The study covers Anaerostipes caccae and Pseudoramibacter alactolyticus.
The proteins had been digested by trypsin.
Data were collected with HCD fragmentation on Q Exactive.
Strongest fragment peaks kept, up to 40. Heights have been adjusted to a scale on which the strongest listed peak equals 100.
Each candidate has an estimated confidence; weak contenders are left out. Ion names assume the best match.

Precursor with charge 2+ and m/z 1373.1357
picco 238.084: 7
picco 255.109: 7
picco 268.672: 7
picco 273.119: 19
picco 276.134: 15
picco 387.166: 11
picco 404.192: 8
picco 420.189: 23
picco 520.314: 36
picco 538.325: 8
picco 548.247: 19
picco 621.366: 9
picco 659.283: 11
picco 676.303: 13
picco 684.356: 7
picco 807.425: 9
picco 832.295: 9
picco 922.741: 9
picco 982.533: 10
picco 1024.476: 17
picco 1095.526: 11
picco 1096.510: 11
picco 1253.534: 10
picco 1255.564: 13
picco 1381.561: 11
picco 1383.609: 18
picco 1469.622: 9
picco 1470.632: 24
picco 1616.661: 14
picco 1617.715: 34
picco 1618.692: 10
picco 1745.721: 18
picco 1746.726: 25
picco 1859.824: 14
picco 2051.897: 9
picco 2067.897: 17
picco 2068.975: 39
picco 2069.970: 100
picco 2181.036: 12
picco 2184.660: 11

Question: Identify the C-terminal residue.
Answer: Residue: lysine (K).

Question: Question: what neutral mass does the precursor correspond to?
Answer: First m/z − 1.00728, then × 2: 2744.257 Da.

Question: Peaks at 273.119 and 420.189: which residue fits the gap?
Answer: Peak-to-peak difference 147.070; matches phenylalanine (F), residue mass 147.068.

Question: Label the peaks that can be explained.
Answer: y4+ (520.31) | y5+ (621.37) | y7+ (807.43) | y9+ (1024.48) | y10+ (1095.53) | y11+ (1255.56) | y13+ (1383.61) | y14+ (1470.63) | y15+ (1617.72) | y16+ (1746.73) | y17+ (1859.82) | y19+ (2069.97) | b3+ (273.12) | b4+ (420.19) | b5+ (548.25) | b6+ (676.30) | y20-NH3+ (2181.04) | b3-H2O+ (255.11) | b6-NH3+ (659.28) | int. QF (276.13) | int. QFQ (404.19)

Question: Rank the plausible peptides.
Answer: GSQFQQPLLEFSGAC(cam)AGC(cam)GETPYIK (99%)

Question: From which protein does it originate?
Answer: Pyruvate:ferredoxin oxidoreductase (nifJ, E6MEU9, Pseudoramibacter alactolyticus), residues 804 to 828.

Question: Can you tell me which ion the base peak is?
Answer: That peak, m/z 2069.970, is y19+: the last 19 residues (PLLEFSGACAGCGETPYIK), charge 1+.

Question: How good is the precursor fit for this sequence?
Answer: The mass error is -0.2 ppm, as the calculated m/z is 1373.1360.